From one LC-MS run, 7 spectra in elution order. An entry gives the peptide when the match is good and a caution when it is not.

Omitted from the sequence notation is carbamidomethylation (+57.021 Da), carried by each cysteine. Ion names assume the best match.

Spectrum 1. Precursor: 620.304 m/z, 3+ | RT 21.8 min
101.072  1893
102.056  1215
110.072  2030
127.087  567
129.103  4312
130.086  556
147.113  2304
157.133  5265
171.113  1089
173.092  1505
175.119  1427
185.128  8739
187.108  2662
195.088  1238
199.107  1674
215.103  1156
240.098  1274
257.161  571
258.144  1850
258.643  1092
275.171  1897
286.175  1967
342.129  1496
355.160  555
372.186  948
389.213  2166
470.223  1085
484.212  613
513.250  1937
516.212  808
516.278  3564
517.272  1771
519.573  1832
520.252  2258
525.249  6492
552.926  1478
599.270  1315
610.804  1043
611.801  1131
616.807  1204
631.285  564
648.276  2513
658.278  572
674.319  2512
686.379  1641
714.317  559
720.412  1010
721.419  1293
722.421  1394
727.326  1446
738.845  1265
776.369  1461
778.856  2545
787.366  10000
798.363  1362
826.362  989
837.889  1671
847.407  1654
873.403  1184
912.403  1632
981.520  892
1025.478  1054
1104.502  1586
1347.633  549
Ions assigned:
y1	147.11
y2	275.17
y3	389.21
y4	520.25
y6	776.37
y7	847.41
y9	1104.50
y10(2+)	616.81
y11	1347.63
y11(2+)	674.32
y12(2+)	738.85
y13(2+)	787.37
y13(3+)	525.25
y14(2+)	837.89
y15(2+)	873.40
b2	185.13
b3	286.18
y1-H2O	129.10
y1-NH3	130.09
y2-H2O	257.16
y2-NH3	258.14
y3-NH3	372.19
y5-NH3	631.29
y13-NH3(2+)	778.86
b13-NH3(2+)	727.33
a2	157.13
internal TP-CO	171.11
internal AT	173.09
internal TP	199.11
internal PED	342.13
internal PEDK	470.22
internal PEDKE	599.27
imm. Q	101.07
imm. E	102.06
Putative IDs:
  LATPEDKEQAQQMNQK | confident, 99%

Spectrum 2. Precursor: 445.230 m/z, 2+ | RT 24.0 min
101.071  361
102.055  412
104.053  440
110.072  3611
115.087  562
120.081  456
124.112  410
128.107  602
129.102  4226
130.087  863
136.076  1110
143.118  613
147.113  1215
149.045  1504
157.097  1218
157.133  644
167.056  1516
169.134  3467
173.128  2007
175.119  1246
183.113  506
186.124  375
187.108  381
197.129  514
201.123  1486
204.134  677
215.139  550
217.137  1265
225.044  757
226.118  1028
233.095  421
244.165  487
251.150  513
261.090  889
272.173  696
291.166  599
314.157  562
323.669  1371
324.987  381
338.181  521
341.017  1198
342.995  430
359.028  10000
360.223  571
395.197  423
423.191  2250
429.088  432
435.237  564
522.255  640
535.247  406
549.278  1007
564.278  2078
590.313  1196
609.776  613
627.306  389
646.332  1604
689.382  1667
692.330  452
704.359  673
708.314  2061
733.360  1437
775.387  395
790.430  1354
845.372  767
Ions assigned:
y1	175.12
y2	272.17
y3	435.24
y4	549.28
y5	646.33
y5(2+)	323.67
y6	733.36
b2	157.10
b3-H2O	226.12
a2	129.10
imm. Y	136.08
Putative IDs:
  GVSPNYPR | confident, 99%

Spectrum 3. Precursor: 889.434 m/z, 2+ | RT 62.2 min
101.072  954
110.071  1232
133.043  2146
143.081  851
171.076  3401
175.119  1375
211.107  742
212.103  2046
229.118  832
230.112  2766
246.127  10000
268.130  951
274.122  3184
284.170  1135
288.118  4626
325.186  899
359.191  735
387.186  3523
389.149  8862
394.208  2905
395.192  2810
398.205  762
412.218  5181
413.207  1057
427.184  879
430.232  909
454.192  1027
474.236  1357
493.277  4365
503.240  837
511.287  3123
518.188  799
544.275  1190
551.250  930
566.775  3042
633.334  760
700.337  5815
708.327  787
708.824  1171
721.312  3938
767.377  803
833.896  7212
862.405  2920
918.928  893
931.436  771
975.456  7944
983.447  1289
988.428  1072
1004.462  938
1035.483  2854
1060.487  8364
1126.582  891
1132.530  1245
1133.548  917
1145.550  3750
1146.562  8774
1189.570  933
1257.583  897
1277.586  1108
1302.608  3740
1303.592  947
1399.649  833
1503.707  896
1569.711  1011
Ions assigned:
y1	175.12
y5	633.33
b12	1145.55
b2-H2O	171.08
imm. C(cam)	133.04
Putative IDs:
  STAGTPRSGCGLTRSNR | unlikely, 25%
  SEAVIAQFYHSPADNK picked at isotope +1 | unlikely, 10%
  another sequence or form | likely, 65%

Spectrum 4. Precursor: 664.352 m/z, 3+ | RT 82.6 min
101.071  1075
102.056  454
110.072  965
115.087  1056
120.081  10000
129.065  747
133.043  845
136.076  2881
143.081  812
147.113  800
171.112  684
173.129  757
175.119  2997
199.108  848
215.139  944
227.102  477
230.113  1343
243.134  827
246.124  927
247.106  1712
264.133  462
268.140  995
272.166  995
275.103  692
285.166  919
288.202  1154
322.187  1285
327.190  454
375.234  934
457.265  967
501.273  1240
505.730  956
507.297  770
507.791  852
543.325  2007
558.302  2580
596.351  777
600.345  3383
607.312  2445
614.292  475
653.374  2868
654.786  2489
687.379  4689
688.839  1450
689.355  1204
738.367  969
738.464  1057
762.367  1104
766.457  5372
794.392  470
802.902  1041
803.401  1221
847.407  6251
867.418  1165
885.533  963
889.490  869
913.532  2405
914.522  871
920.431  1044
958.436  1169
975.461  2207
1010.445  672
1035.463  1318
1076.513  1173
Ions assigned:
y1	175.12
y2	288.20
y3	375.23
y5	543.33
y5(2+)	272.17
y6	600.35
y7	687.38
y8	847.41
y9	975.46
y10	1076.51
b2	285.17
b5	596.35
b6	653.37
b6(2+)	327.19
b7	766.46
b8	913.53
b8(2+)	457.27
b9(2+)	507.79
y9-NH3	958.44
y13-NH3(2+)	688.84
b2-NH3	268.14
a1	101.07
a7	738.46
a8	885.53
internal IG	171.11
internal PT	199.11
internal TI	215.14
internal TQ	230.11
imm. F	120.08
imm. C(cam)	133.04
Putative IDs:
  QRPTIGLFTQCSGPASLR picked at isotope +2 | confident, 99%

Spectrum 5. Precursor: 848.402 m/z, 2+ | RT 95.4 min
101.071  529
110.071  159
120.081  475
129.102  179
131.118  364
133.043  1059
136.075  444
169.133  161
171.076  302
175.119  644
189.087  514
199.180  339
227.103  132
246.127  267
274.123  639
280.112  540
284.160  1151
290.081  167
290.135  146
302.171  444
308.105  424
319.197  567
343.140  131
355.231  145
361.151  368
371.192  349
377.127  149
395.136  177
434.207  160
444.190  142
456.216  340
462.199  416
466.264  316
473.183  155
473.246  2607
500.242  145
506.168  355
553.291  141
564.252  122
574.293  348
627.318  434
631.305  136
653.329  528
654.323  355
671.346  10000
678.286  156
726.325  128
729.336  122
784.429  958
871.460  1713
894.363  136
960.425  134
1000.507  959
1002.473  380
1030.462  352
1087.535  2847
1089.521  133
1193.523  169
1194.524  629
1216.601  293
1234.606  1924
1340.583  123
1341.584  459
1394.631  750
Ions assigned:
y1	175.12
y4	473.25
y5	574.29
y6	671.35
y7	784.43
y8	871.46
y9	1000.51
y10	1087.54
y11	1234.61
y12	1394.63
b2	189.09
b3	302.17
b4	462.20
y4-NH3	456.22
y6-H2O	653.33
y6-NH3	654.32
y11-H2O	1216.60
b2-H2O	171.08
b3-H2O	284.16
b4-H2O	444.19
b6-H2O	678.29
b8-H2O	894.36
a4	434.21
internal LC-CO	246.13
internal LC	274.12
internal CF-CO	280.11
internal CF	308.11
internal SLC	361.15
internal CFS-H2O	377.13
internal CFS	395.14
imm. F	120.08
imm. C(cam)	133.04
Putative IDs:
  TSLCFSESIPTPSNR | confident, 99%

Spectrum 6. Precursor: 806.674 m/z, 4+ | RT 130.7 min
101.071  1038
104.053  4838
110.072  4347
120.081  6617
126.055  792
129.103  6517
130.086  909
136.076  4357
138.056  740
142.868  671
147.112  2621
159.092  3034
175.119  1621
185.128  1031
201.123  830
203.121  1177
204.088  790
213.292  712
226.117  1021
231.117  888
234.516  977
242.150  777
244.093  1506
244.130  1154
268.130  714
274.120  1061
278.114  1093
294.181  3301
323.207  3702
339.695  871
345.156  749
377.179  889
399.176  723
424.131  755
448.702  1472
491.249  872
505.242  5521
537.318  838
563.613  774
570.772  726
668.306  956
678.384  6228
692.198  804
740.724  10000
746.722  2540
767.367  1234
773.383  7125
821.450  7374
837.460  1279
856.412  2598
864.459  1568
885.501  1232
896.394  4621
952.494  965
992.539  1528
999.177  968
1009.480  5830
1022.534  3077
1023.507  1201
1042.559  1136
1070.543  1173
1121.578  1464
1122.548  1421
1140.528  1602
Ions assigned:
y1	147.11
y2	294.18
y6	678.38
y6(2+)	339.70
y7	864.46
y9	1022.53
y15(2+)	821.45
y16(2+)	885.50
y18(2+)	992.54
b8	896.39
b8(2+)	448.70
b9	1009.48
b9(2+)	505.24
b10	1140.53
b17(2+)	952.49
y1-H2O	129.10
y1-NH3	130.09
internal TV	201.12
internal MV-CO	203.12
internal MV	231.12
internal DK	244.13
internal KPP	323.21
internal SAW	345.16
imm. M	104.05
imm. H	110.07
imm. F	120.08
imm. W	159.09
Putative IDs:
  MPSHNTVELMVVDKPPKPSLSAWPSTVFK picked at isotope +1 | probable, 90%

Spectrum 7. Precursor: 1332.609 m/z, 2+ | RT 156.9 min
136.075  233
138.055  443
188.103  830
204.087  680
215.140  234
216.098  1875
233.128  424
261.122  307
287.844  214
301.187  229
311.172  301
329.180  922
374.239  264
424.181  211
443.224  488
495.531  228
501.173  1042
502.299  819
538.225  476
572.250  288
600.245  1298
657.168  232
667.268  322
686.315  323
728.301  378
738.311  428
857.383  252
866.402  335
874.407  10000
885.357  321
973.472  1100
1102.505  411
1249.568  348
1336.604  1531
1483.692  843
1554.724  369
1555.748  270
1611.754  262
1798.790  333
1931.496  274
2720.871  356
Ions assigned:
y3	374.24
y4	502.30
y7	874.41
y8	973.47
y9	1102.51
y11	1336.60
y12	1483.69
y13	1554.72
b2	216.10
b3	329.18
b4	443.22
b7	866.40
y7-NH3	857.38
b3-H2O	311.17
b6-NH3	686.32
a2	188.10
a3	301.19
internal TL	215.14
internal PY-CO	233.13
internal PY	261.12
internal PCDQ	501.17
internal NPYY	538.23
internal PCDQV	600.25
internal PYYNE	667.27
internal PCDQVQ	728.30
internal PYYNEA	738.31
imm. Y	136.08
Putative IDs:
  NTLNPYYNEAFSFEVPCDQVQK picked at isotope +1 | likely, 70%
  NTLNPYYN[Deamidated]EAFSFEVPCDQVQK | unlikely, 25%

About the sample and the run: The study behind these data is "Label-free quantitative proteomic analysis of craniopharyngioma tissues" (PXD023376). The sample originates from Homo sapiens. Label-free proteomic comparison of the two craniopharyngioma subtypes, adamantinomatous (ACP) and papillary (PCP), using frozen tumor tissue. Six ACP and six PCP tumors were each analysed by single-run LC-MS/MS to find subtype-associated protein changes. Digestion enzyme: trypsin. Instrument and fragmentation method: Q Exactive Plus, HCD.